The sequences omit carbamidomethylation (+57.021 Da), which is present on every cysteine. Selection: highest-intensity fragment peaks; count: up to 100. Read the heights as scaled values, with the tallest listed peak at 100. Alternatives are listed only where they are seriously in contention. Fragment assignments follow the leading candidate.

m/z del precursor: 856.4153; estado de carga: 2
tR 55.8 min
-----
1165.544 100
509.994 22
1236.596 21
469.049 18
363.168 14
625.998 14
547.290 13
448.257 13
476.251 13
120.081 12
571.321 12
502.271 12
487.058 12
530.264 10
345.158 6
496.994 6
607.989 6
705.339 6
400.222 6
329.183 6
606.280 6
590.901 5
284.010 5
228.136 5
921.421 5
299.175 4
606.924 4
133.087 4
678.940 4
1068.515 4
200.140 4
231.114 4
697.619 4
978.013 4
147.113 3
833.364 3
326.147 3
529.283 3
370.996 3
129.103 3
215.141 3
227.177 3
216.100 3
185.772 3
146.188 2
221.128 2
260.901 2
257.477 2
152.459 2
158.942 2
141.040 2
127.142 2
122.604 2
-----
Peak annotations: 147.113 y(1), 606.280 y(6), 705.339 y(7), 921.421 y(9), 1165.544 y(11), 363.168 b(3), 476.251 b(4), 547.290 b(5), 129.103 y(1)-H2O, 231.114 b(2)-H2O, 345.158 b(3)-H2O, 529.283 b(5)-H2O, 530.264 b(5)-NH3, 221.128 a(2), 448.257 a(4), 200.140 internal-NL-CO, 216.100 internal-TN, 228.136 internal-NL, 299.175 internal-NLA, 329.183 internal-TNL, 400.222 internal-TNLA, 120.081 immonium F
Best candidate: FTNLAPFSEVSADGEK
Confidence: 90%
PTMs: none
Theoretical neutral mass: 1710.8101 Da
Explained intensity: 56%
Precursor neutral mass: 1710.816 Da

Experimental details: The biological material was derived from Homo sapiens. Peptides were fragmented with HCD.